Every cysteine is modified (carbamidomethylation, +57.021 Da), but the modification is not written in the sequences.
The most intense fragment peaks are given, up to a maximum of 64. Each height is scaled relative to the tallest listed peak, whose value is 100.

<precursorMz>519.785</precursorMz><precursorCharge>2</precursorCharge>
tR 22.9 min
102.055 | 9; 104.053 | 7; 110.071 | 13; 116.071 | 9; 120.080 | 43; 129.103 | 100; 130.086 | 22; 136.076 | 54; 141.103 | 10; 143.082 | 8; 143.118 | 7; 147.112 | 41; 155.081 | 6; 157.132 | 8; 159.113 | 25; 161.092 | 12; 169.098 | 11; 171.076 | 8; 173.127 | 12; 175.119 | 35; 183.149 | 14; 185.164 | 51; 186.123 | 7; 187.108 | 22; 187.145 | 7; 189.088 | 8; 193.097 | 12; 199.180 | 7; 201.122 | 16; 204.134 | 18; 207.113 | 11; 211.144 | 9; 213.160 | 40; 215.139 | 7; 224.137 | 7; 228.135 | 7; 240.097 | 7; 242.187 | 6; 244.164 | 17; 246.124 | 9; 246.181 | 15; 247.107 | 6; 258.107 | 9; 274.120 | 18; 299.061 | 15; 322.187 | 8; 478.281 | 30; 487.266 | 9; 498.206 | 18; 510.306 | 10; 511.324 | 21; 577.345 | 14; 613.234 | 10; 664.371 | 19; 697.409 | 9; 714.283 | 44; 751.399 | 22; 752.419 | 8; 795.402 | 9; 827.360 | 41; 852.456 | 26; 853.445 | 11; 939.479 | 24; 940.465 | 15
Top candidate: VSTSSVGVFR
Confidence: firm
Modifications: none
Chemical formula: C45H75N13O15
Calculated monoisotopic mass: 1037.5506 Da
Intensity explained: 25%
Backbone bonds with an ion: 8 of 9
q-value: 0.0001
Stretches of unproven order: G7-V8
Identified fragments:
| m/z | ion |
|---|---|
| 120.080 | F immonium |
| 159.113 | a2 |
| 169.098 | b2-H2O |
| 175.119 | y1 |
| 187.108 | b2 |
| 322.187 | y2 |
| 478.281 | y4 |
| 577.345 | y5 |
| 664.371 | y6 |
| 751.399 | y7 |
| 852.456 | y8 |
| 939.479 | y9 |

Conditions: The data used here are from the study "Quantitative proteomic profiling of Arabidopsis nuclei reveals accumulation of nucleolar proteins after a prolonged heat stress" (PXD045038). The sample comes from Arabidopsis thaliana. The study asks how heat stress changes the nuclear proteome of Arabidopsis seedlings. Nuclei were isolated from 15-day-old Col-0 seedlings at 22 °C, after 37 °C for 4 h or 24 h, and after 24 h recovery at 22 °C, with three biological replicates each, and analysed by label-free quantification. The sample: strain: Col-0; material: seedling nuclei; time: 15-day-old seedlings; medium: MS medium with 1% sucrose; extract: nuclear protein extract. The peptides come from proteins digested with trypsin. The peptides were measured on Q Exactive Plus.